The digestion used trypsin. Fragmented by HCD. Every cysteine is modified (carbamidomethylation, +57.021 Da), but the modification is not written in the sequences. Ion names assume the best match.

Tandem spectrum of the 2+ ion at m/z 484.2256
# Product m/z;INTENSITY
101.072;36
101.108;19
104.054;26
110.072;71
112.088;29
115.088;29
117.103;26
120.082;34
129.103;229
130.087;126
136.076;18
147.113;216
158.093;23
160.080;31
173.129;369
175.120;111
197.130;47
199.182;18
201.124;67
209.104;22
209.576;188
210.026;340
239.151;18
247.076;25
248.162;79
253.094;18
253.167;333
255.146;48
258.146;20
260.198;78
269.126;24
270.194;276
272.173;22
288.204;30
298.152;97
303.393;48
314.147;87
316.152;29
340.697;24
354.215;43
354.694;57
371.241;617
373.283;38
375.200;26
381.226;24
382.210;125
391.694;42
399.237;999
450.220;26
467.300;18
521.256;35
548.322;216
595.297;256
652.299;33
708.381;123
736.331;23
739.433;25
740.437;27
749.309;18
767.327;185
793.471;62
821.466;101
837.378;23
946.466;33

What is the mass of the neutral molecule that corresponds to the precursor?
966.437 Da, found by subtracting 1.00728 from the m/z and multiplying the difference by 2.

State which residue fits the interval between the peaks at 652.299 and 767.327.
A difference of 115.028 is observed; it matches aspartate (D), residue mass 115.027.

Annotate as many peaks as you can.
| m/z | ion |
|---|---|
| 147.113 | y1+ +K |
| 248.162 | y2+ +T |
| 450.220 | y4+ +SD |
| 521.256 | y5+ +A |
| 652.299 | y6+ +M |
| 767.327 | y7+ +D |
| 201.124 | b2+ +TV |
| 316.152 | b3+ +D |
| 129.103 | y1-H2O+ |
| 130.087 | y1-NH3+ |
| 749.309 | y7-H2O+ |
| 173.129 | a2+ |
| 101.108 | immonium K |
| 104.054 | immonium M |

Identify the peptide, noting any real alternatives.
TVDMASDTK
Estimated probability: 99%

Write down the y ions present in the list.
y1, y2, y4, y5, y6 and y7.

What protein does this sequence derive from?
Dynamin-like GTPase OPA1, mitochondrial (Opa1, A1Z9N0), residues 418 to 426 (shared; other genes: 1).

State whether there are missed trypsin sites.
No missed cleavages.

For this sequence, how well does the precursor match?
Calculated m/z 484.2237 implies an error of +4.0 ppm.